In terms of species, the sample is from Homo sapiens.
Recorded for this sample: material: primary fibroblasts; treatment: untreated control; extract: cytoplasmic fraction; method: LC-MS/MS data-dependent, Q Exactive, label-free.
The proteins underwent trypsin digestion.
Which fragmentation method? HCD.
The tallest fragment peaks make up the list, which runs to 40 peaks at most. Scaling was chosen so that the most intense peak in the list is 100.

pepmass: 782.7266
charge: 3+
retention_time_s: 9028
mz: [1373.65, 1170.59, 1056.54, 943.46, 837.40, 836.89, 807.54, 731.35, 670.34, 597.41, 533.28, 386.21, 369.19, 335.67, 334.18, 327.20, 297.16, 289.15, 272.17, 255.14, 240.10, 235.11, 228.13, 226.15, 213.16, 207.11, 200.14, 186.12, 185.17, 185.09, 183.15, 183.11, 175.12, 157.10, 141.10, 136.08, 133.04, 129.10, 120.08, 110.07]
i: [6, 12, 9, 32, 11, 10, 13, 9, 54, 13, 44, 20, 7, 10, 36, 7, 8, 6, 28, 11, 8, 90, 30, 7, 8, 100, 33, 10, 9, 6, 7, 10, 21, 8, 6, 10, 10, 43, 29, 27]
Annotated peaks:
175.12,y1 +R
272.17,y2 +P
386.21,y3 +N
533.28,y4 +F
670.34,y5 +H
335.67,y5(2+)
943.46,y7 +C[+57.0215]L
1056.54,y8 +L
1170.59,y9 +N
836.89,y14(2+)
235.11,b2 +SF
334.18,b3 +V
255.14,y2-NH3
369.19,y3-NH3
207.11,a2
185.17,internal VL-CO
186.12,internal GK
200.14,internal LN-CO
213.16,internal VL
228.13,internal LN
327.20,internal VLN
110.07,imm(H)
120.08,imm(F)
133.04,imm(C(cam))
837.40,y14(2+)+i
Potential peptides:
1. SFVLNLGKDSN[+0.9840]NLC[+57.0215]LHFNPR	80%
2. SFVLNLGKDSNN[+0.9840]LC[+57.0215]LHFNPR	10%
3. SFVLN[+0.9840]LGKDSNNLC[+57.0215]LHFNPR	5%
Localization is not certain.